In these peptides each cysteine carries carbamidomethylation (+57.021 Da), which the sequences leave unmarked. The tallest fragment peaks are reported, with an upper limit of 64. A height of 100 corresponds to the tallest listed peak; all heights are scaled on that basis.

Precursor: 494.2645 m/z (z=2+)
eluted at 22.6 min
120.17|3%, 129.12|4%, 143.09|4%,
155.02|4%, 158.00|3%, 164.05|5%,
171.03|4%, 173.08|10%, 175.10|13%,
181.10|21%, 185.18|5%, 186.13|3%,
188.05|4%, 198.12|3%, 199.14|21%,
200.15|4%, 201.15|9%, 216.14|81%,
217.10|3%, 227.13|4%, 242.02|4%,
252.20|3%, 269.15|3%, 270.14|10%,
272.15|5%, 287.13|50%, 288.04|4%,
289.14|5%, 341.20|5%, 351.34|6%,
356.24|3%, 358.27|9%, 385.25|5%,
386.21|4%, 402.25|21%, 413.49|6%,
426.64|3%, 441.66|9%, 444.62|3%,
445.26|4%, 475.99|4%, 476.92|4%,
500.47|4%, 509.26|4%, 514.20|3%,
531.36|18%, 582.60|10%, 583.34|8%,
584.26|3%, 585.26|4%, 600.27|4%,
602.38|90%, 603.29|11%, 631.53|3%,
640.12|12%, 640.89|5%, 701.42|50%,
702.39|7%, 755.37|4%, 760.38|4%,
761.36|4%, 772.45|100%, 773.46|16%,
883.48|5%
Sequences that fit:
- SQAVAELNR (prob. 99%)
PTMs: none
Precursor mass error: -0.1 ppm
Explained intensity: 71%
Bond coverage: 7 of 8
From protein: Large ribosomal subunit protein uL10 (rplJ, A0A147J6J5)
Position in protein: 7-15
Stretches of unproven order: S1-Q2
Matched peaks:
* 772.45 = y7
* 602.38 = y5
* 216.14 = b2
* 287.13 = b3
* 701.42 = y6
* 402.25 = y3
* 199.14 = b2-17
* 531.36 = y4
* 773.46 = y7+i
* 175.10 = y1
* 603.29 = y5+i
* 270.14 = b3-17
* 358.27 = a4
* 702.39 = y6+i
* 883.48 = y8-17
* 289.14 = y2
* 385.25 = y3-17
* 272.15 = y2-17
* 188.05 = a2
* 198.12 = b2-18
* 269.15 = b3-18

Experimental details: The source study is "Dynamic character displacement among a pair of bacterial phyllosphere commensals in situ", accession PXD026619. Species in the dataset: Rhizobium sp. Leaf68 and Sphingomonas sp. Leaf257. Protein digestion was performed with trypsin. Fragment spectra were generated by HCD and measured on Orbitrap Fusion. The fragment scans are low resolution (about ±0.5 m/z).